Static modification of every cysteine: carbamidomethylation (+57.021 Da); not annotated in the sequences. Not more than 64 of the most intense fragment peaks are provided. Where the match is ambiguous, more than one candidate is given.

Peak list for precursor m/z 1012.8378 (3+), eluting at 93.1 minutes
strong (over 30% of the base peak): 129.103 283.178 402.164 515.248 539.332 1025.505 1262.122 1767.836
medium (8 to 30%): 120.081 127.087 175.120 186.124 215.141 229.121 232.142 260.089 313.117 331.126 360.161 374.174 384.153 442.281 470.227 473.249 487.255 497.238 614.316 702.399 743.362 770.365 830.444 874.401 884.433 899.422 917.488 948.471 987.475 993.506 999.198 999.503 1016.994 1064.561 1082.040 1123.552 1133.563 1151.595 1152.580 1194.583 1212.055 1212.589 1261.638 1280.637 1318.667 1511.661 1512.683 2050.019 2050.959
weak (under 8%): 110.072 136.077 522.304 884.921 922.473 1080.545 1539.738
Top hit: SGDAAIVEMIPGKPMCVESFSQYPPLGR (confidence 0.90)
Bonds covered: 21 of 27
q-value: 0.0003
Observed mass: 3035.492 Da
Assignments: Imm-F (120.081), Imm-Y (136.077), y1 (175.120), int GK (186.124), int VE (229.121), y2 (232.142), b3 (260.089), int PGK (283.178), b4-H2O (313.117), b4 (331.126), int VEM (360.161), int EMI (374.174), b5-H2O (384.153), b5 (402.164), y4 (442.281), int IVEM (473.249), a6 (487.255), b6-H2O (497.238), b6 (515.248), y5-NH3 (522.304), y5 (539.332), b7 (614.316), y6 (702.399), b8 (743.362), y13++ (770.365), y7 (830.444), b9 (874.401), y8 (917.488), y16++ (948.471), b10 (987.475), y18-NH3++ (1016.994), y18++ (1025.505), y9 (1064.561), y19++ (1082.040), b12-H2O (1123.552), y10-H2O (1133.563), y10 (1151.595), y22++ (1261.638), y11 (1280.637), y13 (1539.738), y15 (1767.836), y18 (2050.019)

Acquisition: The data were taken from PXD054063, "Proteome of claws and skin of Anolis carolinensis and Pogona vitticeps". Species in the dataset: Anolis carolinensis and Pogona vitticeps. Sample details: material: back skin. Proteolysis was carried out with trypsin. Run on Orbitrap Exploris 480, fragmented with HCD.